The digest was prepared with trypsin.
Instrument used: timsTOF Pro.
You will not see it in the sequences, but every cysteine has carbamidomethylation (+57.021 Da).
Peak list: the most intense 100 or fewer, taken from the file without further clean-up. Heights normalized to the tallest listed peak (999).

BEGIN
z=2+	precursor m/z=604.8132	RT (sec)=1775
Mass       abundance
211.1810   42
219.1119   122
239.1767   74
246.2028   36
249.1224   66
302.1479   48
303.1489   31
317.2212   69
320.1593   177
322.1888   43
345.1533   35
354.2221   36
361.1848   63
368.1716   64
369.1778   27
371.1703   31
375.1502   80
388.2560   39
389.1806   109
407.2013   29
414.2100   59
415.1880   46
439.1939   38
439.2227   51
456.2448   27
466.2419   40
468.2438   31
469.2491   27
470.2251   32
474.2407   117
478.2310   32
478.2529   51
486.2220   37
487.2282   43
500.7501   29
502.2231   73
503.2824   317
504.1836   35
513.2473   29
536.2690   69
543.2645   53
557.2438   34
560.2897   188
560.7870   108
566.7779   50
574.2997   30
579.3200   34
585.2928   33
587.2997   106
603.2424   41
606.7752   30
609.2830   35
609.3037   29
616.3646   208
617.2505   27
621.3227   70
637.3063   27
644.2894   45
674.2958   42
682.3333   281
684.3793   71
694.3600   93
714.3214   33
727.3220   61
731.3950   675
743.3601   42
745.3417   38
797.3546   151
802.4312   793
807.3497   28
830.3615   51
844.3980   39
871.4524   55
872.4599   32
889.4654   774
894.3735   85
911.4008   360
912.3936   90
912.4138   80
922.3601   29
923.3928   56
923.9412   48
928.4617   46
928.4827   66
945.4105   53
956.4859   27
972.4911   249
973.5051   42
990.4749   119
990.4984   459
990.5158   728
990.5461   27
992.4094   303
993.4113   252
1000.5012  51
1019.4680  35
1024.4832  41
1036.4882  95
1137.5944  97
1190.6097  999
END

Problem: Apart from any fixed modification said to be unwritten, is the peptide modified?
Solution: None.

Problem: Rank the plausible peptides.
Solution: {"AFTSADIDAAVK": "confident"}

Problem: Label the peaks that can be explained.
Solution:
219.11	b2
249.12	int(FT)
302.15	b3-H2O
317.22	y3
320.16	b3
375.15	int(TSAD)
388.26	y4
389.18	b4-H2O
407.20	b4
478.23	b5
503.28	y5
560.29	y11-H2O 2+
560.79	y11-H2O 2+ 13C
616.36	y6
731.40	y7
802.43	y8
871.45	y9-H2O
872.46	y9-H2O 13C
889.47	y9
972.49	y10-H2O
990.52	y10
1137.59	y11

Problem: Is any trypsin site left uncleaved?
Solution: None were missed.

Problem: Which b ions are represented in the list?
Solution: b2, b3, b4 and b5.

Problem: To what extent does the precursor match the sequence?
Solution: Using the theoretical m/z of 604.8115, one obtains an error of +2.8 ppm.

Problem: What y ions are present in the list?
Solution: y3, y4, y5, y6, y7, y8, y9, y10 and y11.